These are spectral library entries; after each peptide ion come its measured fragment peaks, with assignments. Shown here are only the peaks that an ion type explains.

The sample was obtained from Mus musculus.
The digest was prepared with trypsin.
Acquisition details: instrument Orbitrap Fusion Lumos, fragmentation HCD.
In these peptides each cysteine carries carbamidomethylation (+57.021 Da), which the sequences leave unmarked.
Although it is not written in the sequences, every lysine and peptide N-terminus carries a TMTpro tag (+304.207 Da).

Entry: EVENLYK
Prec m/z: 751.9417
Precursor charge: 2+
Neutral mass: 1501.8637
mass/charge	int	ion
305.215	64.6	whole tag
434.257	57.0	b1
451.321	100.0	y1
533.325	28.6	b2
614.382	48.6	y2
662.364	31.7	b3
776.412	43.5	b4
889.498	33.1	b5
1052.558	55.6	b6
//
Conf.: very high

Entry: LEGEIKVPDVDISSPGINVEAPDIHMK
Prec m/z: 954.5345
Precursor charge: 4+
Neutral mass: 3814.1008
mass/charge	int	ion
110.071	12.2	H immonium
155.081	13.7	internal-PG
213.087	21.4	internal-PD
305.215	18.1	whole tag
360.214	32.8	y3++
382.210	21.5	internal-PGIN
416.756	14.7	y4++
418.299	15.9	b1
427.183	20.3	internal-PDVD
451.320	60.4	y1
522.796	28.0	y6++
582.361	72.2	y2
639.900	46.2	b6++
689.435	100.0	b7++
719.421	47.1	y3
733.409	22.7	b4
795.476	25.4	b9++
795.973	31.8	b9++ iso1
832.503	19.9	y4
845.008	13.6	b10++
846.492	12.1	b5
902.523	47.6	b11++
903.021	66.4	b11++ iso1
959.062	28.4	b12++
1002.578	15.1	b13++
1003.078	20.2	b13++ iso1
1037.093	22.2	b14-H2O++
1037.592	37.2	b14-NH3++
1044.584	62.0	y6
1115.619	25.7	y7
1278.794	13.7	b6
1377.854	12.2	b7
//
Conf.: very high

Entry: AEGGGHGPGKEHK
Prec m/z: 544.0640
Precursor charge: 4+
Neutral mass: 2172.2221
mass/charge	int	ion
110.071	76.6	H immonium
294.693	25.8	y2++
305.215	21.6	whole tag
407.213	25.0	b6++
435.270	30.8	y6+++
435.723	28.9	b7++
451.321	63.4	y1
454.278	39.2	y7+++
539.561	58.8	precursor-H2O++++
588.378	39.6	y2
652.404	56.9	y6++
676.358	100.0	b5
680.915	69.9	y7++
785.423	34.0	a6
806.471	23.3	y10++
813.418	40.5	b6
//
Conf.: very high